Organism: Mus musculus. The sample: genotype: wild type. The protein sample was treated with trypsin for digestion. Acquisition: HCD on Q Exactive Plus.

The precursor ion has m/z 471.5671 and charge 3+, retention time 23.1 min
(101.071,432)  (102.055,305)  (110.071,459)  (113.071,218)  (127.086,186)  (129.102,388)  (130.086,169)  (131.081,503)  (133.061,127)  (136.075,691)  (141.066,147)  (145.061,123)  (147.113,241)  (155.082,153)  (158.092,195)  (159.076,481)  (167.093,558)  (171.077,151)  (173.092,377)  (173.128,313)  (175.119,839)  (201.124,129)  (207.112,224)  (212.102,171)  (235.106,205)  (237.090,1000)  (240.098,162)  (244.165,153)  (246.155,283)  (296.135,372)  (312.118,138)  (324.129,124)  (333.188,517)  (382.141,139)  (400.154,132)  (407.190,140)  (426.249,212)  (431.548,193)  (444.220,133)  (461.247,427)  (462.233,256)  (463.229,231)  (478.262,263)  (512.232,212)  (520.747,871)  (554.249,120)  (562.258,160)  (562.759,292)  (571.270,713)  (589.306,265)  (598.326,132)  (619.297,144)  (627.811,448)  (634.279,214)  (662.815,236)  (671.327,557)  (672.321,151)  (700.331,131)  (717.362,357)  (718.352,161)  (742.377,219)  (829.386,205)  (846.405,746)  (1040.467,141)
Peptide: ASLTH[Carbamidomethyl]EQQQSAR (very likely, 90%)
Elemental formula: C56H93N21O22
Calculated mass: 1411.6804 Da
Backbone bonds with an ion: 11 of 11
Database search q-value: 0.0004
Peak assignments: imm(Q) 101.071; imm(E) 102.055; imm(H) 110.071; a2 131.081; b2-H2O 141.066; y1-NH3 158.092; b2 159.076; internal-SL-CO 173.128; y1 175.119; internal-SL 201.124; a3 244.165; y2 246.155; internal-TH[Carbamidomethyl] 296.135; internal-H[Carbamidomethyl]E 324.129; y3 333.188; y4-NH3 444.220; y4 461.247; y8-NH3++ 512.232; y8++ 520.747; y9-NH3++ 562.759; y9++ 571.270; y5 589.306; y10-NH3++ 619.297; y10++ 627.811; y11-NH3++ 662.815; y11++ 671.327; y6-NH3 700.331; y6 717.362; y7-NH3 829.386; y7 846.405